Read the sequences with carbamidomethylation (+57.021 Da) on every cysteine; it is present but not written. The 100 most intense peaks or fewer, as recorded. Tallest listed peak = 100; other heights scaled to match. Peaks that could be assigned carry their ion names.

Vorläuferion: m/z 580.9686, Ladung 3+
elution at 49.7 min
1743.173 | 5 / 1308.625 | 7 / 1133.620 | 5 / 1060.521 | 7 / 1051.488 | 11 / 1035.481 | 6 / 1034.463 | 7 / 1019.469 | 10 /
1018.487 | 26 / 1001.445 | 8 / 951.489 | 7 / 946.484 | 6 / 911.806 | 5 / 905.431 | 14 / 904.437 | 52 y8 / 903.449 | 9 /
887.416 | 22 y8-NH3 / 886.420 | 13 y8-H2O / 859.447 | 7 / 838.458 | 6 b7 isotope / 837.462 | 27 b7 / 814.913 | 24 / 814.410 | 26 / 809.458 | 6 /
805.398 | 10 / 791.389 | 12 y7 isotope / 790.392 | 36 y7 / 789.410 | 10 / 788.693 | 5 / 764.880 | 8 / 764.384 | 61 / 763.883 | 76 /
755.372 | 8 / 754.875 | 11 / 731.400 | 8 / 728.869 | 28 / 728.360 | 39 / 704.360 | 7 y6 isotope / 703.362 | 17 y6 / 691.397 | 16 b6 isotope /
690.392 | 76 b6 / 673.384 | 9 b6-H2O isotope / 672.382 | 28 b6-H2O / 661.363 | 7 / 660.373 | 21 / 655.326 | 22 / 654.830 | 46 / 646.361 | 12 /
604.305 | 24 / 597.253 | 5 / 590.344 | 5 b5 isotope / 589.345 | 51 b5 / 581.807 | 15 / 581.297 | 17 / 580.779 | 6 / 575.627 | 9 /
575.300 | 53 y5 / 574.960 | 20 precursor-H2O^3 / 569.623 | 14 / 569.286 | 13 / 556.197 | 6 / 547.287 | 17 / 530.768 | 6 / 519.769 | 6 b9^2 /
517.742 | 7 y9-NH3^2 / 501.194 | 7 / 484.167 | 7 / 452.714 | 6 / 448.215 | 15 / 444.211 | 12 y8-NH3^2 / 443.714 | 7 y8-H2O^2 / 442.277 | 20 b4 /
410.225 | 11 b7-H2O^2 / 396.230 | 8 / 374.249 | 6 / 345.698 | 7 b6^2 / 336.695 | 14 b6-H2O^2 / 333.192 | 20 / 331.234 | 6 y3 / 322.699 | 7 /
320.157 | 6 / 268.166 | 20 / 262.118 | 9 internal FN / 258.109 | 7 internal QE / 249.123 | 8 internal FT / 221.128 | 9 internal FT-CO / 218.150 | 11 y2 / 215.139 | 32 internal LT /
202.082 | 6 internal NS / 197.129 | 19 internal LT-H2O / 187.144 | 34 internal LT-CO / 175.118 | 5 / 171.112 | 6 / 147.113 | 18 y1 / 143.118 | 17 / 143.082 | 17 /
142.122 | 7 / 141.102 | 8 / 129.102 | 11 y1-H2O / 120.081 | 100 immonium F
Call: RLTAFTFNSQEDIAK
Probability: 99%
Close rivals: -
Elemental formula: C77H121N21O25 | Mass error: -0.2 ppm | Cleavages seen: 10 of 14 | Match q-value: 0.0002 | Source protein: Elongator complex protein 1 (elp1, O59704) | Position in protein: 441-455 | Taxon: Schizosaccharomyces pombe | Measured neutral mass: 1739.884 Da

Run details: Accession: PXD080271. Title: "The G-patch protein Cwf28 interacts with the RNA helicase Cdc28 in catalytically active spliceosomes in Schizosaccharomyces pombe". The sample was prepared from Schizosaccharomyces pombe. Experimental condition: strain: h- cwf28-TAP::KanMX4; genotype: Cwf28 C-terminally TAP-tagged; material: tandem affinity purification eluate from cells; treatment: bait: Cwf28-TAP; medium: YE + 5S, 32 °C; extract: tandem affinity purification, tryptic digest. Digest: trypsin. Precursors were fragmented using HCD; instrument: LTQ Orbitrap Elite.